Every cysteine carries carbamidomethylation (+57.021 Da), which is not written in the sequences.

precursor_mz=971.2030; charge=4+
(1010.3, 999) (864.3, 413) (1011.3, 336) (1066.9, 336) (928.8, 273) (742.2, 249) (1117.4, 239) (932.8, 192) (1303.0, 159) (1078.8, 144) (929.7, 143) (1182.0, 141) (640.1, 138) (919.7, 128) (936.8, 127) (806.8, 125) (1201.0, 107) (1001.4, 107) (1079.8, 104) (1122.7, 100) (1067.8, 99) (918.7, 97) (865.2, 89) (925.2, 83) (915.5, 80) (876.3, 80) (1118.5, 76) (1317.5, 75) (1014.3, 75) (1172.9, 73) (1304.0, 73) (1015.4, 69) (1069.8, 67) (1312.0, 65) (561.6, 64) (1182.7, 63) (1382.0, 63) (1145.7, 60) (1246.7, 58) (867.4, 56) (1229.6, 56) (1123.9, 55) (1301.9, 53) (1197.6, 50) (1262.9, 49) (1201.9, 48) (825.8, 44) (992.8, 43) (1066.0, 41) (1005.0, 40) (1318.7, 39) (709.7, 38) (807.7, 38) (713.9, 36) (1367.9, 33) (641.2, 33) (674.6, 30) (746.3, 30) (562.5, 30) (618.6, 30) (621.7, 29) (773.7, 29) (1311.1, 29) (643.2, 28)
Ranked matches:
1. FKVGESSEDVALEEETIYEN(deam)EGFRPYAEDTLSAR, probability 0.40
Explained peaks: 561.6 = b5+ | 562.5 = b5+ isotope | 640.1 = y11++ | 742.2 = y13++ | 806.8 = y14++ | 864.3 = y15++ or b8+ | 876.3 = b16++ | 928.8 = y16++ | 932.8 = b17++ | 1010.3 = y17++ | 1014.3 = b18++ | 1066.9 = y18++ | 1117.4 = y19++ | 1122.7 = y10+ | 1182.0 = y20++ | 1201.0 = b21++ | 1262.9 = b12+ | 1303.0 = b23++

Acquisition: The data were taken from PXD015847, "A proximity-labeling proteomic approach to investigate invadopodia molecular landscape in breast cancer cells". Species of origin: Homo sapiens. Sample conditions: strain: MDA-MB-231; material: cells; extract: avidin pulldown of biotinylated proteins. The peptides come from proteins digested with trypsin. Recorded on LTQ Orbitrap Velos. Expect fragment mass errors of up to 0.5 m/z.